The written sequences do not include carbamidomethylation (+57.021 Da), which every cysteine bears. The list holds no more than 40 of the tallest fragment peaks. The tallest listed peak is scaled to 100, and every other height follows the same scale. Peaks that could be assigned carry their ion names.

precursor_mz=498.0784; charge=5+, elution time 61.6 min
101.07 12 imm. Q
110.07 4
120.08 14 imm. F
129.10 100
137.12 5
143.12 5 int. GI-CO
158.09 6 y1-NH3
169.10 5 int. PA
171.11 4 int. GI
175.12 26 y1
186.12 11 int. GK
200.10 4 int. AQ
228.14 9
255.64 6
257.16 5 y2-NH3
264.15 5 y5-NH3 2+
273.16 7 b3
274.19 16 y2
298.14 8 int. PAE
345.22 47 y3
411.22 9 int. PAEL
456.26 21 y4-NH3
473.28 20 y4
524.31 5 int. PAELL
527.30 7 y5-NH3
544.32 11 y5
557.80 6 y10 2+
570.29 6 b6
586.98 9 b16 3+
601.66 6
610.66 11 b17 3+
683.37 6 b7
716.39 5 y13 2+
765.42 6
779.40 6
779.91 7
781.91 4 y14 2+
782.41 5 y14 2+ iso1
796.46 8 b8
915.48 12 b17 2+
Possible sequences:
1. SGKPAELLKMFGIDRDAIAQAVR - 99%
Modifications: none
Chemical formula: C109H184N32O32S
Calculated monoisotopic mass: 2485.3475 Da
Backbone bonds with an ion: 14 of 22
Precursor neutral mass: 2485.356 Da

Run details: Material from Homo sapiens was analysed. The sample: strain: MCF-7; material: cell lysate; method: SILAC, Q Exactive; silac pair: MCF-7 vs MCF-7 control. The protease here was trypsin. Ions fragmented via HCD.